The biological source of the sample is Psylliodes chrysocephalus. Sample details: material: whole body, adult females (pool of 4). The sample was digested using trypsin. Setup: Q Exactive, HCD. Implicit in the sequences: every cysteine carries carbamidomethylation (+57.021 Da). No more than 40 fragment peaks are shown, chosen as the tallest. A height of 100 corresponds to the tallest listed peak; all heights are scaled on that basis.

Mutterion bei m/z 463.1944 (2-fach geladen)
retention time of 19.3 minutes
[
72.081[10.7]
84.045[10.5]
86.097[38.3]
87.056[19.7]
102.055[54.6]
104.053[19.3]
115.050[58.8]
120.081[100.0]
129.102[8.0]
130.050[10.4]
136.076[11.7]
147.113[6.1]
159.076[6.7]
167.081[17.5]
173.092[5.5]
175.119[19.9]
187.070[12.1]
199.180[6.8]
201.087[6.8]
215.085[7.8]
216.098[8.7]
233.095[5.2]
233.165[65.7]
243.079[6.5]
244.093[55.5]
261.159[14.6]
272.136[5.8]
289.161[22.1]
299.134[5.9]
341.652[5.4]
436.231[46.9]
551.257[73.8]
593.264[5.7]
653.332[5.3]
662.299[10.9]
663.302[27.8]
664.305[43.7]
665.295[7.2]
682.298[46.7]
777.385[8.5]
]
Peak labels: 175.119 y1 +R | 289.161 y2 +N | 436.231 y3 +F | 551.257 y4 +D | 682.298 y5 +M | 341.652 y5²⁺ | 115.050 b2 +GG | 244.093 b3 +E | 272.136 y2-NH3 | 87.056 a2 | 216.098 a3 | 159.076 GE-CO internal | 187.070 GE internal | 84.045 immonium E-H2O | 102.055 immonium E | 104.053 immonium M | 120.081 immonium F
Shortlist:
* GGEMDFNR [0.99]
Monoisotopic mass: 924.3760 Da
Precursor error: -1.9 ppm
Share of listed intensity explained: 63%
Bonds covered: 6 of 7
Source protein: Ferritin (PSYICH_LOCUS2826, A0A9P0CJ53)
Neutral mass: 924.374 Da
Residues whose order the peaks leave open: none